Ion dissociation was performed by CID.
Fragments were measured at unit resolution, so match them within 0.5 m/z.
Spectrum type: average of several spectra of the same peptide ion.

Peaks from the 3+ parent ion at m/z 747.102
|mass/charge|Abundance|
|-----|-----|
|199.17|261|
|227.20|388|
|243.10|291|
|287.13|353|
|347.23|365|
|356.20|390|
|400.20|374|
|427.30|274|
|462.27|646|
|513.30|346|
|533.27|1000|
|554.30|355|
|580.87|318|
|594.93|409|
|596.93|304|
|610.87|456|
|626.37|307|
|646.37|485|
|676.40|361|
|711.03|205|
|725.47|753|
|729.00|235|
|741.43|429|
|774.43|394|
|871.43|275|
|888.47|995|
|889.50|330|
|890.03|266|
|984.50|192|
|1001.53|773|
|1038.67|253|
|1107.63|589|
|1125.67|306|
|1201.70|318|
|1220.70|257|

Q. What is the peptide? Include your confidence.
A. LLSAQIVLEASLINQIADSLK [secure]

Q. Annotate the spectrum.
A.
m/z 347.23: y(3) +SLK
m/z 462.27: y(4) +D
m/z 533.27: y(5) +A
m/z 646.37: y(6) +I
m/z 774.43: y(7) +Q
m/z 888.47: y(8) +N
m/z 1001.53: y(9) +I
m/z 1201.70: y(11) +SL
m/z 227.20: b(2) +LL
m/z 513.30: b(5) +SAQ
m/z 626.37: b(6) +I
m/z 725.47: b(7) +V
m/z 1038.67: b(10) +LEA
m/z 1125.67: b(11) +S
m/z 676.40: b(13)^2 +LI
m/z 243.10: y(2)-NH3
m/z 871.43: y(8)-NH3
m/z 984.50: y(9)-NH3
m/z 554.30: b(11)-H2O^2
m/z 1220.70: b(12)-H2O
m/z 610.87: b(12)-H2O^2
m/z 199.17: a(2)
m/z 741.43: precursor-H2O^3